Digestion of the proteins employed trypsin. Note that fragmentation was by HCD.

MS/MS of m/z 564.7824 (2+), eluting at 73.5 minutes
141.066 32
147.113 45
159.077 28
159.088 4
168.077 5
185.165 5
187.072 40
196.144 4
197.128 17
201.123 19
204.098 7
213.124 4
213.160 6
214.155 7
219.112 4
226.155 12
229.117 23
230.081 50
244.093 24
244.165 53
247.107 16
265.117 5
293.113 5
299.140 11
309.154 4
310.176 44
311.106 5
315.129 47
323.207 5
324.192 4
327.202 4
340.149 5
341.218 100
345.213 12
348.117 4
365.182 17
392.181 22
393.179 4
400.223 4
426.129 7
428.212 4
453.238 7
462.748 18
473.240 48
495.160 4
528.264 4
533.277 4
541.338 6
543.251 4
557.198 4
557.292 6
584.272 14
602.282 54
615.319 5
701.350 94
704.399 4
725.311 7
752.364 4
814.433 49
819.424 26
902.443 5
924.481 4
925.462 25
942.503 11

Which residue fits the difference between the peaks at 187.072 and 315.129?
The spacing of 128.057 matches glutamine (Q), whose residue mass is 128.059.

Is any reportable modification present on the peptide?
No, there is none to report.

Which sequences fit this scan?
  ADQIVEYYK: 99%

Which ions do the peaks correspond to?
  147.113 y1
  159.077 a2
  185.165 int(IV-CO)
  187.072 b2
  201.123 int(VE-CO)
  213.160 int(IV)
  229.117 int(VE)
  244.093 int(DQ)
  265.117 int(EY-CO)
  293.113 int(EY)
  310.176 y2
  315.129 b3
  392.181 int(VEY)
  428.212 b4
  462.748 y7-H2O²⁺
  473.240 y3
  584.272 y4-H2O
  602.282 y4
  701.350 y5
  814.433 y6
  924.481 y7-H2O
  925.462 y7-NH3
Looks chimeric with: YM[+15.9949]DYSLPPK [z=2] - y2 244.165, b2 311.106, y3 341.218, y5 541.338, y6 704.399, y7 819.424